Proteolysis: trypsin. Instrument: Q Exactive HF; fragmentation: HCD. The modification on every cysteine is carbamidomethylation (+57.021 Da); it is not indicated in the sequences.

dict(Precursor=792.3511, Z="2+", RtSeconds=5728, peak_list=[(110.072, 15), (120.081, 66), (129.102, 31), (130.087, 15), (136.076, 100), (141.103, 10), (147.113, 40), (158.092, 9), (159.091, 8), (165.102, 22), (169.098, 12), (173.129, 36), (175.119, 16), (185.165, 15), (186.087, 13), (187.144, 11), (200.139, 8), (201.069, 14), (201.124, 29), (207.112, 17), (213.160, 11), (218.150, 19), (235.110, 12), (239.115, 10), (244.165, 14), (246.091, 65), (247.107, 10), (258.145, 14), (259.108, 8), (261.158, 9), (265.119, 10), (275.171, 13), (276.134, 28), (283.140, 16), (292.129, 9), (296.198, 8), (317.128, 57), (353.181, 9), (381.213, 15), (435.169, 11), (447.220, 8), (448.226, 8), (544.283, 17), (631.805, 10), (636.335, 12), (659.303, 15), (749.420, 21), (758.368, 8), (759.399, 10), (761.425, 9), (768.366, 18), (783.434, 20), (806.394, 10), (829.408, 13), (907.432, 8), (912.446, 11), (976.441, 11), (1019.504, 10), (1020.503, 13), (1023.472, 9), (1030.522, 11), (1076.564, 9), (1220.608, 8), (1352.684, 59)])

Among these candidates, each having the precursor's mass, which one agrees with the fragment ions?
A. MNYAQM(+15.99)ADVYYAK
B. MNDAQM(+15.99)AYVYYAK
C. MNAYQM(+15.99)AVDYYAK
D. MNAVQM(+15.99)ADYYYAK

(C)
For the b and y ions, the match counts are 8 for A, 6 for B, 10 for C and 6 for D.

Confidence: secure, 99%
Peak labels: 129.102 (y1-18) | 130.087 (y1-17) | 136.076 (imm Y) | 147.113 (y1) | 200.139 (y2-18) | 201.124 (y2-17) | 218.150 (y2) | 246.091 (b2) | 317.128 (b3) | 381.213 (y3) | 544.283 (y4) | 659.303 (y5) | 758.368 (y6) | 829.408 (y7) | 912.446 (y8-64) | 976.441 (y8)